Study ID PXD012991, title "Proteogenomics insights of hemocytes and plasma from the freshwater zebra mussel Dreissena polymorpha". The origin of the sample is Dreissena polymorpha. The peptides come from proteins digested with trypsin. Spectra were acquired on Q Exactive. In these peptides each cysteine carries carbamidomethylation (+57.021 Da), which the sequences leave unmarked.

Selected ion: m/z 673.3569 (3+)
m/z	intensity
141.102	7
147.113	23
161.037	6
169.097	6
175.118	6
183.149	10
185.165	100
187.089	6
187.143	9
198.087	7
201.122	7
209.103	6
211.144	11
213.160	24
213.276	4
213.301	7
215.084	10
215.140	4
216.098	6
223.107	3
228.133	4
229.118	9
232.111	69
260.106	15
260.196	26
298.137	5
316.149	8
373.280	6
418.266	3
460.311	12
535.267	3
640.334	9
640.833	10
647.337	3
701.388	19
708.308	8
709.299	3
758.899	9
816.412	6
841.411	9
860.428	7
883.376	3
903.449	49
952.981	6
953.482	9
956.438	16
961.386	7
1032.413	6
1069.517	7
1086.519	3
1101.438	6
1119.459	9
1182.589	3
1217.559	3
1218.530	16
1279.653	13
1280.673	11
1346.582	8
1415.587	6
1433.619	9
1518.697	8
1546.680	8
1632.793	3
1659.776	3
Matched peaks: 147.113: y1 +K, 260.196: y2 +L, 373.280: y3 +L, 187.143: y3++, 460.311: y4 +S, 701.388: y13++, 758.899: y14++ +D, 816.412: y15++ +D, 903.449: y17++ +SS, 952.981: y18++ +V, 213.160: b2 +LV, 185.165: a2, 198.087: internal QS-H2O, 201.122: internal SL, 216.098: internal QS, 228.133: internal VQ, 953.482: y18++ iso1
ID: LVSSDDVGRDEASVQSLLK (high)
Formula: C84H144N24O33
Calculated mass: 2017.0328 Da
Mass error: +8.0 ppm
Bonds covered: 9 of 18
Residues the ladder does not order: V7-Q15